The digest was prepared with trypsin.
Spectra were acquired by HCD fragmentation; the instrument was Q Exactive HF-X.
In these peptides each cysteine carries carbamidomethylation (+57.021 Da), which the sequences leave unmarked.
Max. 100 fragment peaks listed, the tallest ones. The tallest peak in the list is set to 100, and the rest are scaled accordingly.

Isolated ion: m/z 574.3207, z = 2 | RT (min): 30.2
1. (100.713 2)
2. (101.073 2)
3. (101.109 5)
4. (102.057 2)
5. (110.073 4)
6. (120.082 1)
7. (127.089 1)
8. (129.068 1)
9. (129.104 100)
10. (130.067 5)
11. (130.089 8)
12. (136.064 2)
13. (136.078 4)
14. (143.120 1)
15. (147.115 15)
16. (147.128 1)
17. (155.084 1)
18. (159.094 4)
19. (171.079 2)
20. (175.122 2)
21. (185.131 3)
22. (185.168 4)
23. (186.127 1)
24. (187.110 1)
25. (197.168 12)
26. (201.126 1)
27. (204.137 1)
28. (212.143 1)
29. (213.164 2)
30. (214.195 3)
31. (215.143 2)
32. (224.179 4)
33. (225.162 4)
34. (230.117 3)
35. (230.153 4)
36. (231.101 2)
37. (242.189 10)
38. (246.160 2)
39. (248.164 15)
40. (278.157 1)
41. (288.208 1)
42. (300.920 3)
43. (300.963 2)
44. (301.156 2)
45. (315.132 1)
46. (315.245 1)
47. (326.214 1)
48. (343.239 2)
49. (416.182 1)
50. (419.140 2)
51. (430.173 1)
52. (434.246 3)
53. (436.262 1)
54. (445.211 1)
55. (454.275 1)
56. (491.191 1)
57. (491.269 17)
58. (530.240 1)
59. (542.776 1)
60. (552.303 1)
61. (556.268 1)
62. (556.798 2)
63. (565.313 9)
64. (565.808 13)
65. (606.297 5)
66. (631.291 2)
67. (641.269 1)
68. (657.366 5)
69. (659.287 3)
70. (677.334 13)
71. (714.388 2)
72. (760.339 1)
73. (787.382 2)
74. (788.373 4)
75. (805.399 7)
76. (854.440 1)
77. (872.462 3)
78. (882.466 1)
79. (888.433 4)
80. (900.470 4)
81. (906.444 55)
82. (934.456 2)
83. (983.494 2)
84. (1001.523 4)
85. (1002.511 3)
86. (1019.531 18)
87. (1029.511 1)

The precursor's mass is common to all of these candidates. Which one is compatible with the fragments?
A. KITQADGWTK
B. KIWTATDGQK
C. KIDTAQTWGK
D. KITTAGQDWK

Which one? A, KITQADGWTK.

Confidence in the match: 90%
Interpreted peaks:
- imm(Q), 101.073
- a1, 101.109
- y1-H2O, 129.104
- y1-NH3, 130.089
- y1, 147.115
- imm(W), 159.094
- a2, 214.195
- internal IT, 215.143
- b2-H2O, 224.179
- b2-NH3, 225.162
- internal TQ, 230.117
- y2-H2O, 230.153
- b2, 242.189
- y2, 248.164
- internal TQA, 301.156
- a3, 315.245
- b3-NH3, 326.214
- b3, 343.239
- internal TQAD, 416.182
- y3, 434.246
- y8-NH3 2+, 445.211
- b4-NH3, 454.275
- y4, 491.269
- precursor-H2O 2+, 565.313
- precursor-NH3 2+, 565.808
- y5, 606.297
- b6, 657.366
- y6, 677.334
- b7, 714.388
- y7-H2O, 787.382
- y7-NH3, 788.373
- y7, 805.399
- b8-H2O, 882.466
- y8-H2O, 888.433
- b8, 900.470
- y8, 906.444
- b9, 1001.523
- y9-NH3, 1002.511
- y9, 1019.531